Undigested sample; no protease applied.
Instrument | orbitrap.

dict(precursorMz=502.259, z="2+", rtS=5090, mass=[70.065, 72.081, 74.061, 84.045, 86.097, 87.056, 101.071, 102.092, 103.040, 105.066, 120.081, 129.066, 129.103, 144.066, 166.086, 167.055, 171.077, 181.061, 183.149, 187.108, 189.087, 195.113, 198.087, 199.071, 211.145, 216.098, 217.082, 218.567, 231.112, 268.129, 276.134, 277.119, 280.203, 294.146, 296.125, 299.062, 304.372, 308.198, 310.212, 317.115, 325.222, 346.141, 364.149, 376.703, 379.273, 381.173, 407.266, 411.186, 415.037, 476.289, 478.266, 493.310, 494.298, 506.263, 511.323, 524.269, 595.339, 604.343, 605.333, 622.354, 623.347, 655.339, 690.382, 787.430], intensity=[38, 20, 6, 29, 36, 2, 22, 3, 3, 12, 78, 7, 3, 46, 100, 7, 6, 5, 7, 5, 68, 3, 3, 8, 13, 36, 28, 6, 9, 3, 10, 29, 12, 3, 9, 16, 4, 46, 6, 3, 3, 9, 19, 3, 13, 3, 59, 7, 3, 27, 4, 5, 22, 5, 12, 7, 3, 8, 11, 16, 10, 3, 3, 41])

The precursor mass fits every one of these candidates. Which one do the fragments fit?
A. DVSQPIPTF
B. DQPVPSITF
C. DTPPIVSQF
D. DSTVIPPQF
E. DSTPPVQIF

C fits best.

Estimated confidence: very strong, 99%
Fragment assignments: 166.086 = y1, 120.081 = immonium F, 189.087 = a2, 407.266 = internal PPIV, 308.198 = internal PPI, 787.430 = y7, 70.065 = immonium P, 86.097 = immonium L/I, 216.098 = internal SQ, 277.119 = y2-17, 84.045 = immonium Q-17, 217.082 = b2, 101.071 = immonium Q, 494.298 = internal PPIVS, 72.081 = immonium V, 364.149 = y3-17, 622.354 = internal PPIVSQ, 211.145 = internal PI, 605.333 = b6-18, 276.134 = y2-18, 623.347 = b6, 296.125 = b3-18, 199.071 = b2-18, 183.149 = internal PI-28, 411.186 = b4, 524.269 = b5, 310.212 = internal PIV, 74.061 = immonium T, 506.263 = b5-18, 187.108 = internal VS, 690.382 = y6, 294.146 = y2, 381.173 = y3, 198.087 = internal SQ-18, 195.113 = internal PP